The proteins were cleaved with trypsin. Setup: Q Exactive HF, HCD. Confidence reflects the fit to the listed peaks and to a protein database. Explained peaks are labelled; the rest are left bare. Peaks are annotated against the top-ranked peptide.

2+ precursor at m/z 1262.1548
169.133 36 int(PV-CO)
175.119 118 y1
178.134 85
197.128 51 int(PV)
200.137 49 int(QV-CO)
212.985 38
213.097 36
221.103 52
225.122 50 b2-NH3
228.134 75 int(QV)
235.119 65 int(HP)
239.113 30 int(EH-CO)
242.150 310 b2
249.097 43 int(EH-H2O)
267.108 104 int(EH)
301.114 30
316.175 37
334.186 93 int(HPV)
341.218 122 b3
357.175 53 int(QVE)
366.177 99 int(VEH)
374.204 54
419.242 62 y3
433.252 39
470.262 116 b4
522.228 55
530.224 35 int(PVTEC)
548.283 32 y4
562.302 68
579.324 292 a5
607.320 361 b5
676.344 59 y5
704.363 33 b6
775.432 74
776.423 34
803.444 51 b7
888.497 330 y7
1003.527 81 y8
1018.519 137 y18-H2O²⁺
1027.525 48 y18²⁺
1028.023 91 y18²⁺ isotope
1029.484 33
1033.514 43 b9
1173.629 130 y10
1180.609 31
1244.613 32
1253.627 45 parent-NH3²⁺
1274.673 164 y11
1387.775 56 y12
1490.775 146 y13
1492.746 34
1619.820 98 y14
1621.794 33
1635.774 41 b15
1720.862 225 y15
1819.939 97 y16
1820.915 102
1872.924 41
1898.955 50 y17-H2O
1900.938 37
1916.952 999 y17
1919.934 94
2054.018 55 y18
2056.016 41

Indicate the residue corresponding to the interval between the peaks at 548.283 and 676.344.
The observed gap, 128.061, agrees with the residue mass of glutamine (Q), 128.059.

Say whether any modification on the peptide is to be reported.
The answer is no.

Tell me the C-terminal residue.
R = arginine.

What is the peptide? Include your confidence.
LQVEHPVTECITGLDLVQEMIR (99%)

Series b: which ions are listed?
b2, b3, b4, b5, b6, b7, b9 and b15.

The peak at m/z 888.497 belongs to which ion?
What appears at m/z 888.497 is y7, namely the last 7 residues (LVQEMIR), charge 1+.

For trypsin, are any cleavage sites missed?
No missed sites.